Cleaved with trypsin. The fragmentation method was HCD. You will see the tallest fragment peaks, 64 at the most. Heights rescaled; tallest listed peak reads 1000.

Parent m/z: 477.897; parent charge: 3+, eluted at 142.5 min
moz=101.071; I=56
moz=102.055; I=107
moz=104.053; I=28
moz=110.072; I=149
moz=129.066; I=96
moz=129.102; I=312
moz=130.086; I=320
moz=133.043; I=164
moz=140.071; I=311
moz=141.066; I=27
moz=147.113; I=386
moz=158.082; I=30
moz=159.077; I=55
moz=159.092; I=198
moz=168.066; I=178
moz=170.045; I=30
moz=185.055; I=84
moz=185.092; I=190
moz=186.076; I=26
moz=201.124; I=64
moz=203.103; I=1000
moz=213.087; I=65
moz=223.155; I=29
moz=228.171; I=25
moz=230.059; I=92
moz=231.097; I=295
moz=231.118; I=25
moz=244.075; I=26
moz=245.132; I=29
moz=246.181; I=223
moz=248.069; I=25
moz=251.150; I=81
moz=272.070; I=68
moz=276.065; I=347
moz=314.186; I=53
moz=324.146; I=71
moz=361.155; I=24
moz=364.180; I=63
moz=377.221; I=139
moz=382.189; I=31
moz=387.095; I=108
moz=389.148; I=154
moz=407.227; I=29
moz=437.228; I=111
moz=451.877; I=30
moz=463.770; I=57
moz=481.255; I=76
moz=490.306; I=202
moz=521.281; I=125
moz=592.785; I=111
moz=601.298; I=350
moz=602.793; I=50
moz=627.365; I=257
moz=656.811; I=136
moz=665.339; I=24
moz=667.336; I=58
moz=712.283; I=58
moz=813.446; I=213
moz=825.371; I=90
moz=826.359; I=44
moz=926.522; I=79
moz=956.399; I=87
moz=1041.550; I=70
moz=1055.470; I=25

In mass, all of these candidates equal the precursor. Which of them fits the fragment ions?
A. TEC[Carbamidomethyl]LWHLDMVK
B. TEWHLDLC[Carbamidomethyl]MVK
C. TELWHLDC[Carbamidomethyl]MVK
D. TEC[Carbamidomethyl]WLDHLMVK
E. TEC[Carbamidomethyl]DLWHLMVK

Option E: TEC[Carbamidomethyl]DLWHLMVK.

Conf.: 99%
Peaks accounted for: a2 at 203.103 | y1 at 147.113 | y9 2+ at 601.298 | int(C[Carbamidomethyl]D) at 276.065 | y1-NH3 at 130.086 | y1-H2O at 129.102 | b2 at 231.097 | y5 at 627.365 | y2 at 246.181 | y6 at 813.446 | y4 at 490.306 | immonium W at 159.092 | immonium C(cam) at 133.043 | int(C[Carbamidomethyl]DL) at 389.148 | immonium H at 110.072 | y3 at 377.221 | y10-H2O 2+ at 656.811 | y8 2+ at 521.281 | int(LWH) at 437.228 | y9-NH3 2+ at 592.785 | immonium E at 102.055 | int(HL) at 251.150 | y7 at 926.522 | int(WH) at 324.146 | y8 at 1041.550 | b2-H2O at 213.087 | y7 2+ at 463.770 | y5 2+ at 314.186 | int(HLM) at 382.189 | int(HL-CO) at 223.155 | y6 2+ at 407.227 | int(LM) at 245.132 | immonium M at 104.053 | b8 at 1055.470 | int(MV) at 231.118 | y2-H2O at 228.171 | int(C[Carbamidomethyl]D-CO) at 248.069